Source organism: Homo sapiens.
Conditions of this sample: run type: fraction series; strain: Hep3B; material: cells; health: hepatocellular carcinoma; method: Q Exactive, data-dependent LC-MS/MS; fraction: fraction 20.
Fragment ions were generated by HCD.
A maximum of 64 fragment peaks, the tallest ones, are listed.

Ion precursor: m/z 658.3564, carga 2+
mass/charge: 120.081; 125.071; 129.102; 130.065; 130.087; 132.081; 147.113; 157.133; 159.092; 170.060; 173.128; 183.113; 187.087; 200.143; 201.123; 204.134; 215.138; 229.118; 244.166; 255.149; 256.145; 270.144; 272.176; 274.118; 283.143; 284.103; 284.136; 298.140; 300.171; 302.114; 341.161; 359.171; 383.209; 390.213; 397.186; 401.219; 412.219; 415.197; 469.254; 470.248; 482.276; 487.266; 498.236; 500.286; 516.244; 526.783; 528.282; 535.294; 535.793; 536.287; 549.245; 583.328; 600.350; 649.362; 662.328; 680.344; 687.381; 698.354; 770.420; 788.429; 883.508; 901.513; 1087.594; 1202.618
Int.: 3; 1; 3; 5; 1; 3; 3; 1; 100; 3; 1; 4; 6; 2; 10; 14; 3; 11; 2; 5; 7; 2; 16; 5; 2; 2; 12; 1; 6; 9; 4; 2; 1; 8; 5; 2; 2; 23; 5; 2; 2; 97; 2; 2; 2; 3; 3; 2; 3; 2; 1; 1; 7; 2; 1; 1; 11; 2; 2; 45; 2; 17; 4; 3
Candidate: LDWLTSIPWGK, probability 0.99
Molecular formula: C64H94N14O16
Monoisotopic mass: 1314.6972 Da
Cleavages seen: 10 of 10
Protein match: Lon protease homolog, mitochondrial (LONP1, P36776)
Taxon: Homo sapiens
Measured neutral mass: 1314.698 Da
Residues whose order the peaks leave open: none
Marked peaks: 129.10: y1-H2O | 130.09: y1-NH3 | 147.11: y1 | 159.09: Imm-W | 201.12: a2 | 204.13: y2 | 215.14: internal LT | 229.12: b2 | 272.18: internal WL-CO | 274.12: internal DW-CO | 300.17: internal WL | 302.11: internal DW | 341.16: internal PWG | 383.21: internal WLT-H2O | 390.21: y3 | 397.19: b3-H2O | 401.22: internal WLT | 415.20: b3 | 469.25: y4-H2O | 487.27: y4 | 500.29: a4 | 516.24: internal DWLT | 528.28: b4 | 535.29: y9-H2O 2+ | 535.79: y9-H2O 2+ isotope | 583.33: y5-NH3 | 600.35: y5 | 687.38: y6 | 698.35: b6-H2O | 770.42: y7-H2O | 788.43: y7 | 883.51: y8-H2O | 901.51: y8 | 1087.59: y9 | 1202.62: y10